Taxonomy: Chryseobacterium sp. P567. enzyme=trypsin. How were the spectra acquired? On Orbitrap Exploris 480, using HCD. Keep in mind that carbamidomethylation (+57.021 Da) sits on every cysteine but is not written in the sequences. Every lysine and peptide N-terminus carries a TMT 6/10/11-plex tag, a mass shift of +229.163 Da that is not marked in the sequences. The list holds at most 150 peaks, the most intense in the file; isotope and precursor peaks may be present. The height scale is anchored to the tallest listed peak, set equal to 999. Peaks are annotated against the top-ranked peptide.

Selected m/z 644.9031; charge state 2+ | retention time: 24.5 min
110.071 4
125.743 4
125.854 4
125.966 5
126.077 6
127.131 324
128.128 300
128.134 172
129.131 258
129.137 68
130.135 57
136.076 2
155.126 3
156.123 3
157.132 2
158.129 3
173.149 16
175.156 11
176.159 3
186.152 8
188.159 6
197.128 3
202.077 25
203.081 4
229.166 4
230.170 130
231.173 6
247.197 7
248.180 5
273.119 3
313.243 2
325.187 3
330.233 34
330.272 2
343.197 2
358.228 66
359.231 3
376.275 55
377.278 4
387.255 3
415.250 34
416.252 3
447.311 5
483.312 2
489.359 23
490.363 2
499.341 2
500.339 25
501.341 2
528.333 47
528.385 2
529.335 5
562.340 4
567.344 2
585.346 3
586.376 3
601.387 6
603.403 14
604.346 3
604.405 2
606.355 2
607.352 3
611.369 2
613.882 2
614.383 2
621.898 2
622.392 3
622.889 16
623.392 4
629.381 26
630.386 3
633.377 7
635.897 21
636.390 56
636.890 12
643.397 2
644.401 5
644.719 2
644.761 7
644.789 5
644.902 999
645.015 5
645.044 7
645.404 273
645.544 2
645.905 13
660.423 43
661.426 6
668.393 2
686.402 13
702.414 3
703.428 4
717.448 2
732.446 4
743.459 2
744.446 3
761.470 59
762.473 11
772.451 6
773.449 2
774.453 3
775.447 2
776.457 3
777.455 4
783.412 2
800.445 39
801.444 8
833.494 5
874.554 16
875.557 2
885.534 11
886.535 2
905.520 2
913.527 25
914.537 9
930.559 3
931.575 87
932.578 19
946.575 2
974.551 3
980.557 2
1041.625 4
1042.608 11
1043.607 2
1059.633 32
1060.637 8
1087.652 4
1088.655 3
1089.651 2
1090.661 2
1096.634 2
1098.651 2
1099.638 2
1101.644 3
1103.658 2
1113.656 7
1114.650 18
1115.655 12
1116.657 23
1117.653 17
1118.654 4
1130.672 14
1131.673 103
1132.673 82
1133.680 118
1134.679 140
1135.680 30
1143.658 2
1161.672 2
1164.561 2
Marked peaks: {"376.275": "y1", "489.359": "y2", "603.403": "y3", "660.423": "y4", "761.470": "y5", "874.554": "y6", "931.575": "y7", "358.228": "b1", "415.250": "b2", "528.333": "b3", "629.381": "b4", "686.402": "b5", "800.445": "b6", "913.527": "b7", "586.376": "y3-NH3", "743.459": "y5-H2O", "744.446": "y5-NH3", "611.369": "b4-H2O", "668.393": "b5-H2O", "783.412": "b6-NH3", "330.233": "a1", "387.255": "a2", "500.339": "a3", "601.387": "a4", "772.451": "a6", "885.534": "a7", "635.897": "precursor-H2O^2", "636.390": "precursor-NH3^2", "644.902": "precursor^2", "273.119": "int(TGN)", "230.170": "tag ion", "127.131": "reporter", "128.128": "reporter", "128.134": "reporter", "129.131": "reporter", "129.137": "reporter", "130.135": "reporter", "231.173": "tag ion isotope", "359.231": "b1 isotope", "377.278": "y1 isotope", "416.252": "b2 isotope", "490.363": "y2 isotope", "501.341": "a3 isotope", "529.335": "b3 isotope", "604.405": "y3 isotope", "630.386": "b4 isotope", "636.890": "precursor-NH3^2 isotope", "645.404": "precursor^2 isotope", "645.905": "precursor^2 2nd isotope", "661.426": "y4 isotope", "762.473": "y5 isotope", "773.449": "a6 isotope", "801.444": "b6 isotope", "875.557": "y6 isotope", "886.535": "a7 isotope", "914.537": "b7 isotope", "932.578": "y7 isotope"}
Ranked matches:
1. QGLTGNLK, probability 99%
Elemental formula: C51[13C]8H103N13[15N]2O16; Calculated monoisotopic mass: 1287.7916 Da; Precursor error: +0.0 ppm; Cleavages seen: 7 of 7; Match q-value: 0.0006; Source protein: Carboxypeptidase regulatory-like domain-containing protein (EU348_19795, A0A411DSG3); Measured neutral mass: 1287.792 Da; Order taken from the database: none